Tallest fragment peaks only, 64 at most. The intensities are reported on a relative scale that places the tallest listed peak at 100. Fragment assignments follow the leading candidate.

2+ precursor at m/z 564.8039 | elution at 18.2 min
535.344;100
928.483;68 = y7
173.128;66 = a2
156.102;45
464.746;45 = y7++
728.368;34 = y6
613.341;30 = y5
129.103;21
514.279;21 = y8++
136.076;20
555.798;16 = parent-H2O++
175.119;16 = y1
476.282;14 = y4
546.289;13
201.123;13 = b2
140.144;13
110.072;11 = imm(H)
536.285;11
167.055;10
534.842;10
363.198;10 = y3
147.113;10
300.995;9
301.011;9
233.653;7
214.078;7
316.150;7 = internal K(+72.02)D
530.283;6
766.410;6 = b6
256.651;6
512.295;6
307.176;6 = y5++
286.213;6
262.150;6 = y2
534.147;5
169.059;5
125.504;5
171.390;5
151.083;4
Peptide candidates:
1. TVK(+72.02)DHLTSR, probability 90%
Mods: lactylation on K3; Theoretical neutral mass: 1127.5935 Da; Precursor mass error: -0.2 ppm; Protein match: Alpha-1,4 glucan phosphorylase (LOC113206561, A0A6J1SCP9); Observed mass: 1127.593 Da

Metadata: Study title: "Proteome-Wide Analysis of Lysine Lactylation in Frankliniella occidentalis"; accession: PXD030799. The biological source of the sample is Frankliniella sp. BIOUG14947-G11. Sample conditions: material: whole insect; extract: anti-lactyllysine immunoaffinity enrichment. Proteolysis was carried out with trypsin. Fragmentation by HCD; spectra measured on Q Exactive HF.